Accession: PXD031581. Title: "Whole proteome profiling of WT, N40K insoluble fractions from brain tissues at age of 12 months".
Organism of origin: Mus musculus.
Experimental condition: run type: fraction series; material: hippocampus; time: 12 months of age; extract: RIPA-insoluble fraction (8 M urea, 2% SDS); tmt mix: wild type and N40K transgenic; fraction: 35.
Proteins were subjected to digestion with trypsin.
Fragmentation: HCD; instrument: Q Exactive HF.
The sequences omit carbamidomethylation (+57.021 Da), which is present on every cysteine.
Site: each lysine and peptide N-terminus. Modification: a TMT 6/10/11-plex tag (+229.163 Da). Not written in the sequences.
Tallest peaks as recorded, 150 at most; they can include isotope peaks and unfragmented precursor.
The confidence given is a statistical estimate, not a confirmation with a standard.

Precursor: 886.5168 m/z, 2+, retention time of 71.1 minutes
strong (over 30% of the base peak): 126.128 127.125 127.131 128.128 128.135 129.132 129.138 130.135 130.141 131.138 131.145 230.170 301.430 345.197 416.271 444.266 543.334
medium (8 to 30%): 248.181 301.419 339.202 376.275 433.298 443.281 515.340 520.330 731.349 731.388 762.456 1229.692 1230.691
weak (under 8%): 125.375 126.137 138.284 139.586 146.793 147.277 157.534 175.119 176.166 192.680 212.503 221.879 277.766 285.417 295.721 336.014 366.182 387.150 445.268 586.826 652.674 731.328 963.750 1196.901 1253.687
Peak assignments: 126.128 reporter; 444.266 b2; 345.197 b1; 129.138 reporter; 230.170 intact tag; 127.131 reporter; 128.135 reporter; 131.145 reporter; 543.334 b3; 130.141 reporter; 129.132 reporter; 131.138 reporter; 128.128 reporter; 127.125 reporter; 130.135 reporter; 416.271 a2; 520.330 y3; 515.340 a3; 376.275 y1; 762.456 y5; 1229.692 y9; 1230.691 y9+i; 433.298 y2; 339.202 int PLQ; 445.268 b2+i; 387.150 int QEE
Leading candidate: DVVPLQEELSGK
Confidence: 0.99
Formula: C73[13C]8H136N16[15N]2O25
Mass error: +3.2 ppm
Intensity explained: 74%
Cleavages seen: 7 of 11
Protein: FYVE and coiled-coil domain-containing protein 1 (Fyco1, Q8VDC1)
Residues: 442-453
Protein's organism: Mus musculus
Neutral mass: 1771.019 Da